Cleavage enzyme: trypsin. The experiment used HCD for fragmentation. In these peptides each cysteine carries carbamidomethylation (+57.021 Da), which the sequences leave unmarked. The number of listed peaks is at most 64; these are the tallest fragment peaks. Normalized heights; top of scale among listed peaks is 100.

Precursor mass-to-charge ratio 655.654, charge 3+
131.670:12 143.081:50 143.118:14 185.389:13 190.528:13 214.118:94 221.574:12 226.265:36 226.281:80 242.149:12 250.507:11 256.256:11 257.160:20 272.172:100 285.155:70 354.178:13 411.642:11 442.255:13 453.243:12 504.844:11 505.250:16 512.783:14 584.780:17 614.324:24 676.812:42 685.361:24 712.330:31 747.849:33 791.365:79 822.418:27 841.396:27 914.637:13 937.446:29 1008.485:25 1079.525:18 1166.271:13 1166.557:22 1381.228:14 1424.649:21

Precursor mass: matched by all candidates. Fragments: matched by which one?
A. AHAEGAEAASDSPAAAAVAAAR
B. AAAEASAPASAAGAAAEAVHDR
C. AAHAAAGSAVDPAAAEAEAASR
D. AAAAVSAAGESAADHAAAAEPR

D
Count of matched b and y ions: 0 for A, 2 for B, 1 for C and 15 for D.

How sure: 99%
Peak annotations: b(2) at 143.081; b(3) at 214.118; internal AAV at 242.149; a(4) at 257.160; y(2) at 272.172; b(4) at 285.155; b(6)-H2O at 453.243; y(6) at 614.324; y(14)++ at 676.812; y(7) at 685.361; y(15)++ at 712.330; y(16)++ at 747.849; y(17)++ at 791.365; y(8) at 822.418; y(9) at 937.446; y(10) at 1008.485; y(11) at 1079.525; y(12) at 1166.557